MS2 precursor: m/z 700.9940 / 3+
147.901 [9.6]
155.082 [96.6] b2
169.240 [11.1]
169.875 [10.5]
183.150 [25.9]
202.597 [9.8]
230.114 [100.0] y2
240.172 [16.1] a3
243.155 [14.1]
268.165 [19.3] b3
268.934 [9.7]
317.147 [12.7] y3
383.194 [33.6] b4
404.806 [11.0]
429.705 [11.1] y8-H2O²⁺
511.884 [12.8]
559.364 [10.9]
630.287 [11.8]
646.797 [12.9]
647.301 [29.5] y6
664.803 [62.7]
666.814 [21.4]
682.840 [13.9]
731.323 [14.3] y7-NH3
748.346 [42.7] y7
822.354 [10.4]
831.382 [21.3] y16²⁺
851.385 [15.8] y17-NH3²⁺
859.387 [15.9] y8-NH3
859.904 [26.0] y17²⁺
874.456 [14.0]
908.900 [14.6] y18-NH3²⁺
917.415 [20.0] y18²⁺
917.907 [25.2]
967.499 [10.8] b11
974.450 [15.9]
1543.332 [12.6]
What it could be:
1) GPIDGPSKSGAEEQTSKDSPN (0.90)
Mods: none
Calculated monoisotopic mass: 2099.9607 Da
Share of listed intensity explained: 61%
Protein match: Trans-Golgi network integral membrane protein 2 (TGOLN2, O43493)
Residues: 230-250
Species: Homo sapiens

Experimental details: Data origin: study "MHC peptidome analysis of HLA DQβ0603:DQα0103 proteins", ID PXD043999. Biological source: Homo sapiens. Peptides analyzed as is, no protease digest. Instrument used: Q Exactive. Fragmentation used: HCD.